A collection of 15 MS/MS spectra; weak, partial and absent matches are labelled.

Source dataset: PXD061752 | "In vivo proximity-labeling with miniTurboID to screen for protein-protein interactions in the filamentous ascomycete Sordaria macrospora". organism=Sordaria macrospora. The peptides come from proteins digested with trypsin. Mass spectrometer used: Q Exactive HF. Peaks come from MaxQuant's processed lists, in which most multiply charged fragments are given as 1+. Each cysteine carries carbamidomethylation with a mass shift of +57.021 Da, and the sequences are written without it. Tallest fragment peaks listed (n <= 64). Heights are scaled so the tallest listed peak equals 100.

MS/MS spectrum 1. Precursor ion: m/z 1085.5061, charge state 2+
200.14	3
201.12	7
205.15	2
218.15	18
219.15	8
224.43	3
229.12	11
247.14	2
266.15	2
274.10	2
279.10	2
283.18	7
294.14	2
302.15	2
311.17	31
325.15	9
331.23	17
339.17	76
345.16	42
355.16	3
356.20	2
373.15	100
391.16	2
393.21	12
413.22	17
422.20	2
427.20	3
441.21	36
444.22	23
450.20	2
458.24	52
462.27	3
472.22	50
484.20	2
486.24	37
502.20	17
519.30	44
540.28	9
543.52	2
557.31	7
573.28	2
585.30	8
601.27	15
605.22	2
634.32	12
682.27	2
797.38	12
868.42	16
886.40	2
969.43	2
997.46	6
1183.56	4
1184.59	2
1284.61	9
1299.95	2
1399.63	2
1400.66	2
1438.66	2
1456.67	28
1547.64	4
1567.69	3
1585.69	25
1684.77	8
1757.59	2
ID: ID(-18.01)AGFVEGDTVSEAYDGMIAK
P(correct): 45%
Explained peaks:
218.15 → y2 +AK
331.23 → y3 +I
462.27 → y4 +M
519.30 → y5 +G
634.32 → y6 +D
797.38 → y7 +Y
868.42 → y8 +A
997.46 → y9 +E
1183.56 → y11 +VS
1284.61 → y12 +T
1399.63 → y13 +D
1456.67 → y14 +G
1585.69 → y15 +E
1684.77 → y16 +V
339.17 → b4
486.24 → b5 +F
585.30 → b6 +V
886.40 → b9 +EGD
200.14 → y2-H2O
201.12 → y2-NH3
1438.66 → y14-H2O
1567.69 → y15-H2O
969.43 → b10-H2O
311.17 → a4
458.24 → a5
557.31 → a6
219.15 → int(FV-CO)
229.12 → int(VE)
247.14 → int(FV)
274.10 → int(GDT)
279.10 → int(YD)
302.15 → int(GMI)
373.15 → int(D(-18.01)AGF)

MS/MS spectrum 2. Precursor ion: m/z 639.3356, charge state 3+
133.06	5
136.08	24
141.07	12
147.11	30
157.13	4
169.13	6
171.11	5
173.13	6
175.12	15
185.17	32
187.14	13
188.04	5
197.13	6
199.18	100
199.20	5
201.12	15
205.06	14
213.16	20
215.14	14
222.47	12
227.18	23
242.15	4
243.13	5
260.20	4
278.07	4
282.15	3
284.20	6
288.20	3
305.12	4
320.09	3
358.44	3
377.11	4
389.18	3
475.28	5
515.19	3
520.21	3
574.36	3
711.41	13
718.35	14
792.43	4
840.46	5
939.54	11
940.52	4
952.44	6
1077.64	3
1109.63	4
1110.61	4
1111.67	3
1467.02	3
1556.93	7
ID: LLGMGDM(+15.99)AGLVEHVQSLK picked at isotope +2
P(correct): 60%
Alternative assignments: LLGM(+15.99)GDMAGLVEHVQSLK picked at isotope +2 - 40%
The site of the modification is ambiguous.
Explained peaks for the first candidate:
147.11 → y1 +K
260.20 → y2 +L
475.28 → y4 +QS
574.36 → y5 +V
711.41 → y6 +H
840.46 → y7 +E
939.54 → y8 +V
1109.63 → y10 +GL
227.18 → b2 +LL
284.20 → b3 +G
199.18 → a2
171.11 → int(LG)
173.13 → int(SL-CO)
185.17 → int(LV-CO)
201.12 → int(SL)
213.16 → int(LV)
242.15 → int(AGL)
320.09 → int(GDM(+15.99))

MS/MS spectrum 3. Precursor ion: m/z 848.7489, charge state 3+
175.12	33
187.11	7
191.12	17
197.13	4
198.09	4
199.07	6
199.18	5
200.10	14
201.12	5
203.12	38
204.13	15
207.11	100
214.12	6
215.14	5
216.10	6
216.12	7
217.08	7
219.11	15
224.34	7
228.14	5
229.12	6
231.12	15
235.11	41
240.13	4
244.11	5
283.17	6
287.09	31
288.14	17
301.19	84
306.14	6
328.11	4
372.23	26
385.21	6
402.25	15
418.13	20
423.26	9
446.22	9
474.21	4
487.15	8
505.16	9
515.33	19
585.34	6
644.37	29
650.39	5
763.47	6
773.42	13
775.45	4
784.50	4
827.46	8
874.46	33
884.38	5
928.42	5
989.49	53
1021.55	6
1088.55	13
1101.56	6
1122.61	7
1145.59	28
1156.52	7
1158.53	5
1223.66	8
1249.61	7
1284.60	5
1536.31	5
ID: SFAQLEDHIDQLGVDTEEINLR picked at isotope +2
P(correct): 80%
Alternative assignments: SFAQLEDHIDQ(+0.98)LGVDTEEINLR picked at isotope +1 - 15%
A deamidated peptide is hard to tell from a heavier isotope of the unmodified one.
Explained peaks for the first candidate:
175.12 → y1 +R
402.25 → y3 +NL
515.33 → y4 +I
644.37 → y5 +E
773.42 → y6 +E
874.46 → y7 +T
989.49 → y8 +D
1088.55 → y9 +V
1145.59 → y10 +G
235.11 → b2 +SF
306.14 → b3 +A
928.42 → b8
1156.52 → b10 +ID
1284.60 → b11 +Q
385.21 → y3-NH3
288.14 → b3-H2O
207.11 → a2
191.12 → int(FA-CO)
199.07 → int(DT-H2O)
200.10 → int(AQ)
201.12 → int(ID-CO)
217.08 → int(DT)
219.11 → int(FA)
228.14 → int(IN)
229.12 → int(ID)

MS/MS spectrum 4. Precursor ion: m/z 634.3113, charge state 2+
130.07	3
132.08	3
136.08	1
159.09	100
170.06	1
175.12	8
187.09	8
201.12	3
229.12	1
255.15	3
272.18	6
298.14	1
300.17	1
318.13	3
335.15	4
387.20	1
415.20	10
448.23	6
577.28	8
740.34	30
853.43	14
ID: (+27.99)-TVWLYELCR
P(correct): 85%
Mods: formylation on the N-terminus; Formula: C58H86N14O16S; Share of listed intensity explained: 91%; Cleavages seen: 7 of 8
Explained peaks:
175.12 → y1 +R
335.15 → y2 +C
448.23 → y3 +L
577.28 → y4 +E
740.34 → y5 +Y
853.43 → y6 +L
229.12 → b2 +(+27.99)-TV
415.20 → b3 +W
318.13 → y2-NH3
201.12 → a2
387.20 → a3
272.18 → int(WL-CO)
300.17 → int(WL)
136.08 → imm. Y
159.09 → imm. W

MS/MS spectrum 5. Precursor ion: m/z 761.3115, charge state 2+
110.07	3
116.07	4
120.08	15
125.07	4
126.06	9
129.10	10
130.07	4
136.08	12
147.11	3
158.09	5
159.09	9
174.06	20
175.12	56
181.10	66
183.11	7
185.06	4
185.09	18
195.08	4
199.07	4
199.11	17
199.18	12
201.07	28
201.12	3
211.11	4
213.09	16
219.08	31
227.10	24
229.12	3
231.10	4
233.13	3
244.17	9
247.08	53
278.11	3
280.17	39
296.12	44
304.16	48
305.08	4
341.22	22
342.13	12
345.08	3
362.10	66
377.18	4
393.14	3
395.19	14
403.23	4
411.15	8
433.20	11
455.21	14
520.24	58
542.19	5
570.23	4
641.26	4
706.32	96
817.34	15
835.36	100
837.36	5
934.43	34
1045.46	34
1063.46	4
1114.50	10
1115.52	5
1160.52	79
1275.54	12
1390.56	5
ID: MDDPT(+27.99)VEWSEER
P(correct): 90%
Mods: formylation on T5; Formula: C63H92N16O26S; Share of listed intensity explained: 66%; Cleavages seen: 10 of 11
Explained peaks:
175.12 → y1 +R
304.16 → y2 +E
433.20 → y3 +E
520.24 → y4 +S
706.32 → y5 +W
835.36 → y6 +E
934.43 → y7 +V
1063.46 → y8 +T(+27.99)
1160.52 → y9 +P
247.08 → b2 +MD
362.10 → b3 +D
158.09 → y1-NH3
817.34 → y6-H2O
1045.46 → y8-H2O
219.08 → a2
185.09 → int(DP-CO)
199.11 → int(PT(+27.99)-CO)
201.12 → int(T(+27.99)V-CO)
211.11 → int(T(+27.99)V-H2O)
213.09 → int(DP)
227.10 → int(PT(+27.99))
229.12 → int(T(+27.99)V)
342.13 → int(DPT(+27.99))
455.21 → int(PT(+27.99)VE)
159.09 → imm. W

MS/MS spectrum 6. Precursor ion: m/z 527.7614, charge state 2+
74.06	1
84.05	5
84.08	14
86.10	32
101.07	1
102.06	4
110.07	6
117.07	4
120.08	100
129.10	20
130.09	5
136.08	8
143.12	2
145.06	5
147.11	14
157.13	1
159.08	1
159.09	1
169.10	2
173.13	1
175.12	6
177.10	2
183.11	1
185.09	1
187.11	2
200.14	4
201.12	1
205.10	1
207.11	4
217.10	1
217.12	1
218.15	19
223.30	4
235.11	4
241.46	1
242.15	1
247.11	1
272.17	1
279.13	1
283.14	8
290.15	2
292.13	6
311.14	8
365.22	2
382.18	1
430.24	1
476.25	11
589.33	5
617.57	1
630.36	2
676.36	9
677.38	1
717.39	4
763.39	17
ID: SGFSSISVS(+27.99)R
P(correct): 80%
Alternative assignments: SGFSSIS(+27.99)VSR - 10%
The site of the modification is ambiguous.
Explained peaks for the first candidate:
175.12 → y1 +R
290.15 → y2 +S(+27.99)
476.25 → y4 +SV
589.33 → y5 +I
676.36 → y6 +S
763.39 → y7 +S
145.06 → b2 +SG
292.13 → b3 +F
117.07 → a2
169.10 → int(SV-H2O)
173.13 → int(SI-CO)
177.10 → int(GF-CO)
183.11 → int(SI-H2O)
187.11 → int(SV)
201.12 → int(SI)
205.10 → int(GF)
207.11 → int(FS-CO)
217.10 → int(FS-H2O)
235.11 → int(FS)
86.10 → imm. L/I
120.08 → imm. F

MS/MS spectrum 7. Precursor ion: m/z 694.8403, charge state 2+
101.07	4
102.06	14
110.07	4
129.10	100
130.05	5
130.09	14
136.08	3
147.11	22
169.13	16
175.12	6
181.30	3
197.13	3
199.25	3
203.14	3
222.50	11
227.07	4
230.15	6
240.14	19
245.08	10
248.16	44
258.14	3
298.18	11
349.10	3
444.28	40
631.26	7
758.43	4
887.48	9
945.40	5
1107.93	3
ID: (+27.99)-SEEKEWQPVTK
P(correct): 85%
Mods: formylation on the N-terminus; Formula: C61H93N15O22; Share of listed intensity explained: 89%; Cleavages seen: 6 of 10
Explained peaks:
147.11 → y1 +K
248.16 → y2 +T
444.28 → y4 +PV
758.43 → y6 +WQ
887.48 → y7 +E
245.08 → b2 +(+27.99)-SE
631.26 → b5 +EKE
945.40 → b7 +WQ
129.10 → y1-H2O
130.09 → y1-NH3
230.15 → y2-H2O
227.07 → b2-H2O
169.13 → int(PV-CO)
197.13 → int(PV)
240.14 → int(EK-H2O)
258.14 → int(EK)
298.18 → int(PVT)
101.07 → imm. Q
102.06 → imm. E

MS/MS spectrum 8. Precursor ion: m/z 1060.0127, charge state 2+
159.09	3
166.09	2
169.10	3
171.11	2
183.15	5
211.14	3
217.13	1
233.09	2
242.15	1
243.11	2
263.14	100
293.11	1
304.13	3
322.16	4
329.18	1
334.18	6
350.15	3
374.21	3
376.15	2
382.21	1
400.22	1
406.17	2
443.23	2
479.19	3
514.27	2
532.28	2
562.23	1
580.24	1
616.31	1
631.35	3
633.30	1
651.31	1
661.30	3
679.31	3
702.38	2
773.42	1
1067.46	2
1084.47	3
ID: WYETVYNQPIYSAVAAPF
P(correct): 90%
Mods: none; Formula: C103H139N21O28; Share of listed intensity explained: 89%; Cleavages seen: 8 of 17; Specificity: one end was not made by the enzyme
Explained peaks:
166.09 → y1 +F
263.14 → y2 +P
334.18 → y3 +A
350.15 → b2 +WY
479.19 → b3 +E
580.24 → b4 +T
679.31 → b5 +V
1084.47 → b8 +YNQ
562.23 → b4-H2O
661.30 → b5-H2O
1067.46 → b8-NH3
322.16 → a2
651.31 → a5
169.10 → int(AP)
171.11 → int(AV)
183.15 → int(PI-CO)
211.14 → int(PI)
242.15 → int(AVA)
243.11 → int(NQ)
293.11 → int(YE)
329.18 → int(SAVA)
374.21 → int(PIY)
406.17 → int(YNQ)
532.28 → int(PIYSA)
631.35 → int(PIYSAV)
159.09 → imm. W

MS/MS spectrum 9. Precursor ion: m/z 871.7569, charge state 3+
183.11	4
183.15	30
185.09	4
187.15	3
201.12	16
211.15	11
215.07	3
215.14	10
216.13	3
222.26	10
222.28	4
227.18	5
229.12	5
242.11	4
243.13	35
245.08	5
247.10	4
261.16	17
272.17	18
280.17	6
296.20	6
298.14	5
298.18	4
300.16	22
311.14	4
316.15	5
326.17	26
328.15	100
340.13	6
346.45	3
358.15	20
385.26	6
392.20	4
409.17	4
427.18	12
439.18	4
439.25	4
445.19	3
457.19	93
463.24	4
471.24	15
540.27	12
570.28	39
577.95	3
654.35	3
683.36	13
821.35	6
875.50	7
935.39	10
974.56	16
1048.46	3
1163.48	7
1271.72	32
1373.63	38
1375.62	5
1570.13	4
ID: (+27.99)-DALEIIEDISLPIDINDDQAMNK
P(correct): 90%
Mods: formylation on the N-terminus; Formula: C111H181N27O43S; Share of listed intensity explained: 71%; Cleavages seen: 12 of 22
Explained peaks:
261.16 → y2 +NK
392.20 → y3 +M
463.24 → y4 +A
821.35 → y7 +DDQ
935.39 → y8 +N
1048.46 → y9 +I
1373.63 → y12 +PID
215.07 → b2 +(+27.99)-DA
328.15 → b3 +L
457.19 → b4 +E
570.28 → b5 +I
683.36 → b6 +I
439.18 → b4-H2O
300.16 → a3
183.11 → int(IS-H2O)
183.15 → int(LP-CO)
201.12 → int(IS)
211.15 → int(LP)
215.14 → int(LE-CO)
227.18 → int(II)
229.12 → int(DI)
243.13 → int(LE)
245.08 → int(ED)
280.17 → int(SLP-H2O)
298.14 → int(DIS-H2O)
298.18 → int(SLP)
316.15 → int(DIS)
326.17 → int(PID)
439.25 → int(LPID)
445.19 → int(QAMN)

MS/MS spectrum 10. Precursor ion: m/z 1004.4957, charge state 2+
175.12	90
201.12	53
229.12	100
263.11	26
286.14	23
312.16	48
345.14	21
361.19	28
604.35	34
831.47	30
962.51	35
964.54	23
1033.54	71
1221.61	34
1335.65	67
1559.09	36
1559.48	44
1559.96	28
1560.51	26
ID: DLTENVNGMAMNLTTQVR picked at isotope +1
P(correct): 85%
Mods: none; Formula: C81H139N25O30S2; Share of listed intensity explained: 71%; Cleavages seen: 8 of 17
Explained peaks:
175.12 → y1 +R
604.35 → y5
831.47 → y7 +NL
962.51 → y8 +M
1033.54 → y9 +A
1221.61 → y11 +GM
1335.65 → y12 +N
229.12 → b2 +DL
312.16 → b3-H2O
201.12 → a2
345.14 → int(TEN)

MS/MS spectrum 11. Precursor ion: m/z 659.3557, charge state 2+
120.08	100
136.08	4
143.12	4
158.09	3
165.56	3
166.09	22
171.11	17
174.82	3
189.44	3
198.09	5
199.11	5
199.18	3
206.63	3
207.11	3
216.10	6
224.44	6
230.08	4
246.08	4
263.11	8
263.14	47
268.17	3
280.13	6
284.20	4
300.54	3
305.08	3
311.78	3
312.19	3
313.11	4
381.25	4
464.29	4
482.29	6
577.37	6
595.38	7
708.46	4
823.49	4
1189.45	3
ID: TPLGLLLDNTNF
P(correct): 99%
Mods: none; Formula: C60H96N14O19; Share of listed intensity explained: 66%; Cleavages seen: 8 of 11; Specificity: one end was not made by the enzyme
Explained peaks:
166.09 → y1 +F
280.13 → y2 +N
199.11 → b2 +TP
312.19 → b3 +L
482.29 → b5 +GL
595.38 → b6 +L
708.46 → b7 +L
823.49 → b8 +D
464.29 → b5-H2O
577.37 → b6-H2O
171.11 → a2
284.20 → a3
198.09 → int(NT-H2O)
216.10 → int(NT)
230.08 → int(DN)
268.17 → int(PLG)
381.25 → int(PLGL)
120.08 → imm. F

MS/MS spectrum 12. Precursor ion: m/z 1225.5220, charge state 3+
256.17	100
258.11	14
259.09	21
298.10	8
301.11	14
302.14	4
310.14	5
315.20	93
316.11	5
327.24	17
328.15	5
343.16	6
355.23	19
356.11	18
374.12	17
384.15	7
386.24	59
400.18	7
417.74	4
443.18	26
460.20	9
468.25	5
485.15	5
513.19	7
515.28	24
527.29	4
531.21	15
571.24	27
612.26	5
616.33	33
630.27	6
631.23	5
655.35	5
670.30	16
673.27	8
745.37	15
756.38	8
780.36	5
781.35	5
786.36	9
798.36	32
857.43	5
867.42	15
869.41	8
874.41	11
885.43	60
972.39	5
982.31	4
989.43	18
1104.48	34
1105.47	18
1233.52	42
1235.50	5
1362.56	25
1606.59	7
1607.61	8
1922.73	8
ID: AAIVN(+0.98)GQTEPTEDQVQAGEEDEEEDDEETEAAPK
P(correct): 85%
Mods: deamidation on N5; Formula: C148H228N38O71; Share of listed intensity explained: 81%; Cleavages seen: 16 of 33
Explained peaks:
315.20 → y3 +APK
386.24 → y4 +A
515.28 → y5 +E
616.33 → y6 +T
745.37 → y7 +E
874.41 → y8 +E
989.43 → y9 +D
1104.48 → y10 +D
1233.52 → y11 +E
1362.56 → y12 +E
256.17 → b3 +AAI
355.23 → b4 +V
527.29 → b6 +N(+0.98)G
655.35 → b7 +Q
756.38 → b8 +T
885.43 → b9 +E
673.27 → y12-NH3^2+
867.42 → b9-H2O
327.24 → a4
258.11 → int(AGE)
259.09 → int(EE)
298.10 → int(GEE-H2O)
301.11 → int(N(+0.98)GQ)
302.14 → int(TEA)
310.14 → int(TEP-H2O)
316.11 → int(GEE)
328.15 → int(TEP)
343.16 → int(DQV)
356.11 → int(EED-H2O)
374.12 → int(EED)
400.18 → int(VN(+0.98)GQ)
443.18 → int(PTED)
571.24 → int(PTEDQ)
670.30 → int(PTEDQV)

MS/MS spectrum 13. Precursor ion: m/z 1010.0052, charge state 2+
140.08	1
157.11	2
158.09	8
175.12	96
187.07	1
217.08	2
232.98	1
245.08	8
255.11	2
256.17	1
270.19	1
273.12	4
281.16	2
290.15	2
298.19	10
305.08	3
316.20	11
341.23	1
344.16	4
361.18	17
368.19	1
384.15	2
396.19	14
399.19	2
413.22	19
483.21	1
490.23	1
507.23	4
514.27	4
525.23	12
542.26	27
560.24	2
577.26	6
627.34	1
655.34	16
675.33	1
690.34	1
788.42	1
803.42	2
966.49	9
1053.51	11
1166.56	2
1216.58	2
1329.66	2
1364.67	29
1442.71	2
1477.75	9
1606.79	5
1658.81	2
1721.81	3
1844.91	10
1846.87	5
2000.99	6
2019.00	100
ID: (+27.99)-LRDEIPTAEYLISEADR
P(correct): 90%
Mods: formylation on the N-terminus; Formula: C87H139N23O32; Share of listed intensity explained: 90%; Cleavages seen: 13 of 16
Explained peaks:
175.12 → y1 +R
290.15 → y2 +D
361.18 → y3 +A
490.23 → y4 +E
577.26 → y5 +S
690.34 → y6 +I
803.42 → y7 +L
966.49 → y8 +Y
1166.56 → y10 +AE
1364.67 → y12 +PT
1477.75 → y13 +I
1606.79 → y14 +E
1721.81 → y15 +D
298.19 → b2 +(+27.99)-LR
413.22 → b3 +D
542.26 → b4 +E
655.34 → b5 +I
1053.51 → b9
1216.58 → b10 +Y
1329.66 → b11 +L
1658.81 → b14 +ISE
1844.91 → b16 +AD
157.11 → y1-H2O
158.09 → y1-NH3
273.12 → y2-NH3
344.16 → y3-NH3
560.24 → y5-NH3
281.16 → b2-NH3
396.19 → b3-NH3
525.23 → b4-NH3
270.19 → a2
2019.00 → precursor
187.07 → int(AD)
217.08 → int(SE)
245.08 → int(DE)
399.19 → int(PTAE)
675.33 → int(PTAEYL)

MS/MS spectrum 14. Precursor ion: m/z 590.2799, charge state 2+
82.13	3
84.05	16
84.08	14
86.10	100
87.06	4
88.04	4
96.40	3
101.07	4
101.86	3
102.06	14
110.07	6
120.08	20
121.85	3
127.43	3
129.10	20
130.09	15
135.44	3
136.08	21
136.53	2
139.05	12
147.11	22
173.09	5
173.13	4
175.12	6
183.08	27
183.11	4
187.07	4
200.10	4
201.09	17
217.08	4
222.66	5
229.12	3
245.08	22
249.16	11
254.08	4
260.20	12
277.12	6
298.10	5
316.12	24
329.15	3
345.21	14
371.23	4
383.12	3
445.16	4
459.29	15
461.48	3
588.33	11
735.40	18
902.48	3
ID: (+27.99)-TADEFEAQLK
P(correct): 85%
Mods: formylation on the N-terminus; Formula: C51H78N12O20; Share of listed intensity explained: 77%; Cleavages seen: 7 of 9
Explained peaks:
147.11 → y1 +K
260.20 → y2 +L
459.29 → y4 +AQ
588.33 → y5 +E
735.40 → y6 +F
201.09 → b2 +(+27.99)-TA
316.12 → b3 +D
445.16 → b4 +E
129.10 → y1-H2O
130.09 → y1-NH3
371.23 → y3-NH3
183.08 → b2-H2O
298.10 → b3-H2O
102.06 → a1
173.09 → a2
187.07 → int(AD)
200.10 → int(AQ)
217.08 → int(DE-CO)
245.08 → int(DE)
277.12 → int(EF)
329.15 → int(EAQ)
84.05 → imm. E-H2O
84.08 → imm. K-NH3
86.10 → imm. L/I
88.04 → imm. D
101.07 → imm. Q
120.08 → imm. F

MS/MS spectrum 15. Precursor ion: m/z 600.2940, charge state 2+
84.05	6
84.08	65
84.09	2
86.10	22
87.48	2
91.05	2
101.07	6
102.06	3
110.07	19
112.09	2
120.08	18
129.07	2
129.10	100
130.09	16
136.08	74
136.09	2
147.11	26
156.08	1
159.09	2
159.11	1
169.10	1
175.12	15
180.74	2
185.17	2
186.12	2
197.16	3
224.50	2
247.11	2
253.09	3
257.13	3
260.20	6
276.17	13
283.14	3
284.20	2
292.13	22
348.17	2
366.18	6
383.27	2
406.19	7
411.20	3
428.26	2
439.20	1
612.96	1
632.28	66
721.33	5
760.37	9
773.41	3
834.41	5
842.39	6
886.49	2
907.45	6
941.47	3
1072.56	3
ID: AGYFKPEACR picked at isotope +1
P(correct): 90%
Mods: only the fixed ones; Formula: C53H79N15O15S; Share of listed intensity explained: 52%; Cleavages seen: 6 of 9
Explained peaks:
175.12 → y1 +R
406.19 → y3 +AC
632.28 → y5 +PE
760.37 → y6 +K
907.45 → y7 +F
129.07 → b2 +AG
292.13 → b3 +Y
439.20 → b4 +F
101.07 → a2
411.20 → a4
84.05 → imm. E-H2O
84.08 → imm. K-NH3
102.06 → imm. E
112.09 → imm. R-NH3
120.08 → imm. F
136.08 → imm. Y